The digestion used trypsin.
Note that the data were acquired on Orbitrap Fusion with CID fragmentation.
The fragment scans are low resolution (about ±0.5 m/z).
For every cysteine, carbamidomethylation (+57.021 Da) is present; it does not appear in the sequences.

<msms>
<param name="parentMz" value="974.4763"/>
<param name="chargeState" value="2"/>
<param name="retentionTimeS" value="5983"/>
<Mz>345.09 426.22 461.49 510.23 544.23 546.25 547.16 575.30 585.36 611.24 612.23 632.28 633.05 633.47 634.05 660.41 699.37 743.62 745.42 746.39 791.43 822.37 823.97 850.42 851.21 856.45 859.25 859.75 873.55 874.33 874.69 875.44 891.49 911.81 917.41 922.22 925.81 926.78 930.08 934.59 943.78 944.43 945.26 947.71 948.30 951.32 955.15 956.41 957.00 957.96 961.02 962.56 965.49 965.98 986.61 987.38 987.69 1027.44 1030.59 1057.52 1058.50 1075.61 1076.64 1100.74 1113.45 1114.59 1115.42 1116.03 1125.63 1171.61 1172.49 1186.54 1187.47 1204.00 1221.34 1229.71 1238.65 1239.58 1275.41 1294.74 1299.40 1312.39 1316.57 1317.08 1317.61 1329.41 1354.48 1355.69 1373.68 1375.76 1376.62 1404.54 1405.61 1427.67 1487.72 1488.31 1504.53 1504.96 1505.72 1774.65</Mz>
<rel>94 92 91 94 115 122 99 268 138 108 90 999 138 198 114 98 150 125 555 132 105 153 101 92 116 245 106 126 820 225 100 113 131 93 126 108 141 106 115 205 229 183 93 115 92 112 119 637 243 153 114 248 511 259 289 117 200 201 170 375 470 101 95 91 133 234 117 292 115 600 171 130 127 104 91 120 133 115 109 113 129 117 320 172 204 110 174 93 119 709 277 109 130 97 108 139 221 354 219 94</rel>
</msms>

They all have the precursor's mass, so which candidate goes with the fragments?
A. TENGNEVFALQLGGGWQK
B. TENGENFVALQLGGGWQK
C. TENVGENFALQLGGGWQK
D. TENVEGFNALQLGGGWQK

D, peptide TENVEGFNALQLGGGWQK.

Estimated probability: 99%
Matched peaks:
- b3, 345.09
- b4-H2O, 426.22
- y5, 575.30
- y6, 632.28
- y7, 745.42
- y7 M+1, 746.39
- y8-NH3, 856.45
- y8, 873.55
- b8, 891.49
- b9-H2O, 944.43
- b9-H2O M+1, 945.26
- b9, 962.56
- precursor-H2O(2+), 965.49
- y9, 986.61
- y10, 1057.52
- b10-NH3, 1058.50
- b10, 1075.61
- y11, 1171.61
- y11 M+1, 1172.49
- b11-NH3, 1186.54
- b12, 1316.57
- b13, 1373.68
- y13, 1375.76
- y13 M+1, 1376.62
- b15, 1487.72
- y14, 1504.96